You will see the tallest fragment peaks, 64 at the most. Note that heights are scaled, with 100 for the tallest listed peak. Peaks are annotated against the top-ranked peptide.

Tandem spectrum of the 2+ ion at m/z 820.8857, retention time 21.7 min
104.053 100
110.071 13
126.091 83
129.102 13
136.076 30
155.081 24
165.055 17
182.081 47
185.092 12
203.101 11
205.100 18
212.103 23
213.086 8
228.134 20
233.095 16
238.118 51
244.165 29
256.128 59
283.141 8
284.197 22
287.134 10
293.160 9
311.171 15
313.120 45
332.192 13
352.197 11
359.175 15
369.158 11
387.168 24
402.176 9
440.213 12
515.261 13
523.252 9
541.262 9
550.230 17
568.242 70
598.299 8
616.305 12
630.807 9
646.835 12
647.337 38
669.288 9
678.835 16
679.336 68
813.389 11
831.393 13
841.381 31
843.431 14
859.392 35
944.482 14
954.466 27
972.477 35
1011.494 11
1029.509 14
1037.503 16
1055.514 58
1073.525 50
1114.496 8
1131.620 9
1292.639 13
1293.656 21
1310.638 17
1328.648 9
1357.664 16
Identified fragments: 182.081 [y1], 313.120 [y2], 568.242 [y5], 669.288 [y6], 859.392 [b7], 972.477 [b8], 1073.525 [b9], 1328.648 [b12], 550.230 [y5-H2O], 213.086 [b2-H2O], 440.213 [b4-H2O], 541.262 [b5-H2O], 841.381 [b7-H2O], 954.466 [b8-H2O], 1055.514 [b9-H2O], 1310.638 [b12-H2O], 203.101 [a2], 831.393 [a7], 944.482 [a8], 155.081 [internal-PG], 205.100 [internal-TM-CO], 228.134 [internal-GK(ac)], 233.095 [internal-TM], 238.118 [internal-TPG-H2O], 256.128 [internal-TPG], 352.197 [internal-HIT], 387.168 [internal-PGTM], 402.176 [internal-TYH], 515.261 [internal-TYHI], 104.053 [imm. M], 110.071 [imm. H], 126.091 [imm. K(ac)-NH3], 136.076 [imm. Y]
Proposed peptide: ETGK(ac)TYHITPGTMY
P(correct): 90%
Runners-up: none found
Calculated mass: 1639.7552 Da
Intensity explained: 66%
Bonds covered: 5 of 13
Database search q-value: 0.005
Protein's organism: Streptomyces coelicolor
Measured neutral mass: 1639.757 Da
Peptide ends: one end was not made by the enzyme
Order not fixed by the main ion series: E1-H7, P10-T12

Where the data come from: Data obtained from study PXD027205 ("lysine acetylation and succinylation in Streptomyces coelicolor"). The analysed material came from Streptomyces coelicolor. The sample: strain: M145; material: mycelium cells; medium: TSB with 50 mM glucose; time: log phase, 2 days. Protein digestion was performed with trypsin. Instrument: Q Exactive HF-X; fragmentation: HCD.